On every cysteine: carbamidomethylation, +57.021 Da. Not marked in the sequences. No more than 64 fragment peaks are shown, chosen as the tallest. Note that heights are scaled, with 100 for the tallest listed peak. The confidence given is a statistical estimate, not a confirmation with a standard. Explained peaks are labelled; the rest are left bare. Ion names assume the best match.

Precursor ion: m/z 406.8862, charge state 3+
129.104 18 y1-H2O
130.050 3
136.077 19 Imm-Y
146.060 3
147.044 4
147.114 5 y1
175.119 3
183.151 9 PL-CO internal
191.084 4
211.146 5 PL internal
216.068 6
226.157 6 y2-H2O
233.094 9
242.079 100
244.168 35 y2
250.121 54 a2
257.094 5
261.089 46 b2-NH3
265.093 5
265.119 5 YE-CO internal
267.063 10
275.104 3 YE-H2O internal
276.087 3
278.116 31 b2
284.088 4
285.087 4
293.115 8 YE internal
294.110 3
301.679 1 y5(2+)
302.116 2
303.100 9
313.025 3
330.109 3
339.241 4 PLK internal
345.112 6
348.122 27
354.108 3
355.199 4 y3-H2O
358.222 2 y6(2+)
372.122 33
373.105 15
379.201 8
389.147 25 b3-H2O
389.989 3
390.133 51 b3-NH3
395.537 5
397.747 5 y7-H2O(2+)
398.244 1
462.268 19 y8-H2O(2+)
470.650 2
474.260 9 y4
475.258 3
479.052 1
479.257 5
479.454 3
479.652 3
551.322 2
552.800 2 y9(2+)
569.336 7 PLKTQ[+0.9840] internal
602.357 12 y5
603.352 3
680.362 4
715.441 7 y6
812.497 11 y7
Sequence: NYEPLKTQ[+0.9840]PK [almost certain, 99%]
Molecular formula: C55H87N13O18
Calculated monoisotopic mass: 1217.6292 Da
Mass error: +6.2 ppm
Intensity explained: 56%
Cleavages seen: 8 of 9
Protein match: Epidermal growth factor receptor kinase substrate 8 (EPS8, Q12929)
Protein's organism: Homo sapiens
Measured neutral mass: 1217.637 Da
Residues whose order the peaks leave open: T7-Q8

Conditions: Organism of origin: Homo sapiens. The proteins underwent trypsin digestion. How were the ions fragmented? By HCD.